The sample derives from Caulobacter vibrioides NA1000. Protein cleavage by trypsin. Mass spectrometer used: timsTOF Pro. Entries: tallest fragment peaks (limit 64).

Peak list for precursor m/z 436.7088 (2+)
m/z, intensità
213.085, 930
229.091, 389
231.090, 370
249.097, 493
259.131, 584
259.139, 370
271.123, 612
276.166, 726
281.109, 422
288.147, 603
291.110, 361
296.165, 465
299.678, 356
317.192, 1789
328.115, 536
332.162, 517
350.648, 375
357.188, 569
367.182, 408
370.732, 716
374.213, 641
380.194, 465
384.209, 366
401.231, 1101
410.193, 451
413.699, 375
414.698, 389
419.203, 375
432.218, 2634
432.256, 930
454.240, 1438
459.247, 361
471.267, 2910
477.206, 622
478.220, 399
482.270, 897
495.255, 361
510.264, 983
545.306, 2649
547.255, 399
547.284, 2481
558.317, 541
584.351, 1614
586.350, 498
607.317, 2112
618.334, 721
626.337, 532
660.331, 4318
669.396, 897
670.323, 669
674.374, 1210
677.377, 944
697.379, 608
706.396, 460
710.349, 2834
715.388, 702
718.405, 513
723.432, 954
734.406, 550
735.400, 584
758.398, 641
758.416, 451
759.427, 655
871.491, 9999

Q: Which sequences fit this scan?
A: DPDLDAAR (0.99)

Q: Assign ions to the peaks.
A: 317.192 is y3+, 432.218 is y4+, 545.306 is y5+, 660.331 is y6+, 213.085 is b2+, 328.115 is b3+

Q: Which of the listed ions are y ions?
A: y3, y4, y5 and y6.

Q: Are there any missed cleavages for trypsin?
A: No site was missed.